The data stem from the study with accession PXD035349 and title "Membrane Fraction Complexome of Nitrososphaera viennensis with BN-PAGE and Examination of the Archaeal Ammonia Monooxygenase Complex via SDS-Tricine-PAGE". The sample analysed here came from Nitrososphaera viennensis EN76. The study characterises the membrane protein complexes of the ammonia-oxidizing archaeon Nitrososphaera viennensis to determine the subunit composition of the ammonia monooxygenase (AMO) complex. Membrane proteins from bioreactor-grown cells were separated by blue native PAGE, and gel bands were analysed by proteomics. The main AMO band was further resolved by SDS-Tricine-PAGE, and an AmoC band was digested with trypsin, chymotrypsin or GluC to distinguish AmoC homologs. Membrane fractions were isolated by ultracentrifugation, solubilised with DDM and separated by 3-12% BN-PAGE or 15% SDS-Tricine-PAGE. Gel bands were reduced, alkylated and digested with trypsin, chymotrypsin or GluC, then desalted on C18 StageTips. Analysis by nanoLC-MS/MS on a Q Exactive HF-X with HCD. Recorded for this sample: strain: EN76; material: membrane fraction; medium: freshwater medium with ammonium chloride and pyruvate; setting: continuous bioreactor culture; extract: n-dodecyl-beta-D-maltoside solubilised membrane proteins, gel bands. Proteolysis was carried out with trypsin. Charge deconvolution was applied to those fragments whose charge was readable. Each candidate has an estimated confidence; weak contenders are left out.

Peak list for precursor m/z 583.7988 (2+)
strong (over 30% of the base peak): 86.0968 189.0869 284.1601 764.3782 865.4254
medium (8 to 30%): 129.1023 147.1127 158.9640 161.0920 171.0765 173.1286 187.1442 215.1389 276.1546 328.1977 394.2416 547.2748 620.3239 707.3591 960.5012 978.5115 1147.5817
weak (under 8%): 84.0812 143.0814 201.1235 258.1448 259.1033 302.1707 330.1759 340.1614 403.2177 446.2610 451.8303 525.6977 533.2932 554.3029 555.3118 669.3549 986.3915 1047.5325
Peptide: TSLTGSSSGIEK
ID confidence: near certain
PTMs: none
Molecular formula: C47H83N13O21
Theoretical neutral mass: 1165.5826 Da
Precursor error: +0.3 ppm
Matched intensity: 82%
Bonds covered: 9 of 11
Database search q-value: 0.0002
Protein: Uncharacterized protein (NVIE_021690, A0A060HIP8)
Species: Nitrososphaera viennensis
Matched peaks: Imm-K-NH3 84.0812 | Imm-L/I 86.0968 | y1-H2O 129.1023 | y1 147.1127 | a2 161.0920 | b2-H2O 171.0765 | internal SL-CO 173.1286 | internal LT-CO 187.1442 | b2 189.0869 | internal SL 201.1235 | internal LT 215.1389 | y2-H2O 258.1448 | y2 276.1546 | b3-H2O 284.1601 | b3 302.1707 | b4 403.2177 | y4 446.2610 | y5 533.2932 | b6 547.2748 | y6 620.3239 | y7 707.3591 | y8 764.3782 | y9 865.4254 | y10-H2O 960.5012 | y10 978.5115 | y11-H2O 1047.5325